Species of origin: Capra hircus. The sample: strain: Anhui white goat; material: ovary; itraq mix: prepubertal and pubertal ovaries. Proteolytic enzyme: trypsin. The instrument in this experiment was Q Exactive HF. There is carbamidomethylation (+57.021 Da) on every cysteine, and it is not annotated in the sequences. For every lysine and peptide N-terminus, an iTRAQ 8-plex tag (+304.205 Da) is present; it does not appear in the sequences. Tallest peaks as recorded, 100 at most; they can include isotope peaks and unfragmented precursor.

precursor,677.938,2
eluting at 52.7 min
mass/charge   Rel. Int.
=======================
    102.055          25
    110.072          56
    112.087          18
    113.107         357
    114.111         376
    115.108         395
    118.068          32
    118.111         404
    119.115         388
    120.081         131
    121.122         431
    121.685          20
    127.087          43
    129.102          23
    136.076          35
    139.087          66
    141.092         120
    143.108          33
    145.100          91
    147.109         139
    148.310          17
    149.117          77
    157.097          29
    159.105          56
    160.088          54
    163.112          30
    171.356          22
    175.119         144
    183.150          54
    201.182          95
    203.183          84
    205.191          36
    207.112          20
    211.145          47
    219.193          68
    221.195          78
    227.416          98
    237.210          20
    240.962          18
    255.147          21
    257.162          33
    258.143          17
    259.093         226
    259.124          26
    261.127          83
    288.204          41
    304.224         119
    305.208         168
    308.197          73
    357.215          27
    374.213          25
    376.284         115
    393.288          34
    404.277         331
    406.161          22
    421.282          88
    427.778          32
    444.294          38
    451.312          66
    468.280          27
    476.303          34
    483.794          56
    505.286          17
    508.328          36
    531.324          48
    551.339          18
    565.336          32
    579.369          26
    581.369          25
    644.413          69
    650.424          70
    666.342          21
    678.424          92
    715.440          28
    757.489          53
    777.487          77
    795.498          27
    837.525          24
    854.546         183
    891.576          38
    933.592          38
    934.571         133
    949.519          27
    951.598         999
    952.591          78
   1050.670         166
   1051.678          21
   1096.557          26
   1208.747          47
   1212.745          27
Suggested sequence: VPPLISGIVR
Est. probability: 0.99
PTMs: only the fixed ones
Molecular formula: C56[13C]7H111N16[15N]O15
Theoretical neutral mass: 1353.8651 Da
Intensity explained: 60%
Bond coverage: 7 of 9
Protein: Glutathione S-transferase omega (LOC102190016, A0A452E5X4)
Position in protein: 123-132
Neutral mass: 1353.861 Da
Order not fixed by the main ion series: G7-V9
Peak assignments: 112.087 = Imm-R-NH3, 113.107 = reporter, 114.111 = reporter, 115.108 = reporter, 118.111 = reporter, 119.115 = reporter, 121.122 = reporter, 175.119 = y1, 183.150 = internal-PL-CO, 211.145 = internal-PL, 257.162 = y2-NH3, 258.143 = internal-ISG, 308.197 = internal-PPL, 357.215 = internal-SGIV, 376.284 = a1, 404.277 = b1, 421.282 = internal-PPLI, 427.778 = y8(2+), 444.294 = y4, 468.280 = internal-PLISG, 476.303 = y9(2+), 531.324 = y5, 565.336 = internal-PPLISG, 581.369 = internal-PLISGI, 644.413 = y6, 757.489 = y7, 837.525 = y8-NH3, 854.546 = y8, 933.592 = y9-H2O, 934.571 = y9-NH3, 951.598 = y9